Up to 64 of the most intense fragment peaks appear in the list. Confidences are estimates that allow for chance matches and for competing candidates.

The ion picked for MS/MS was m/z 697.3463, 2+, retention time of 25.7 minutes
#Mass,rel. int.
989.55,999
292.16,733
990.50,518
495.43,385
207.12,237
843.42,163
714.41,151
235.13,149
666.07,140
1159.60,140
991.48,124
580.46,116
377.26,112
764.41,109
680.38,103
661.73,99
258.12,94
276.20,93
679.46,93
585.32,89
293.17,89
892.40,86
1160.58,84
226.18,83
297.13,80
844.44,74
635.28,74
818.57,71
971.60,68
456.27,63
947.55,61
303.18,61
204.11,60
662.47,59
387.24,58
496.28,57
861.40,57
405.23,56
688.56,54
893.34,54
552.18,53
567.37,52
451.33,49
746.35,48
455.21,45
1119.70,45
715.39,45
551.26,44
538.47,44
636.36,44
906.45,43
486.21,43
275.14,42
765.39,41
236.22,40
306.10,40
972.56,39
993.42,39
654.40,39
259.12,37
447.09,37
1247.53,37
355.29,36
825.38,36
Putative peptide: AYGLPKETEEEK, high
Formula: C61H96N14O23; Monoisotopic mass: 1392.6773 Da; Bond coverage: 9 of 11; Precursor neutral mass: 1392.678 Da; Order not fixed by the main ion series: T8-E10
Peak annotations: a2 207.12, b2 235.13, y2-H2O 258.12, b3-NH3 275.14, y2 276.20, b3 292.16, a4 377.26, y8²⁺ or b9²⁺ 495.43, y10²⁺ 580.46, y5 635.28, y11²⁺ 661.73, p-H2O²⁺ 688.56, y6-H2O 746.35, y6 764.41, y6 isotope 765.39, b8-NH3 843.42, b8-NH3 isotope 844.44, y7 892.40, y7 isotope 893.34, y8 989.55, y8 isotope 990.50, y10 1159.60, y10 isotope 1160.58, b11 1247.53

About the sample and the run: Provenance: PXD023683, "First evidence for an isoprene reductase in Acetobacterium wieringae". The sample: organism: enrichment culture (Acetobacterium wieringae and Comamonas sp.); material: cells; medium: H2/bicarbonate minimal medium; treatment: no isoprene; time: 10 days. Proteins were digested with trypsin. Setup: Orbitrap Fusion Lumos, HCD. Fragment m/z values are accurate only to about 0.5.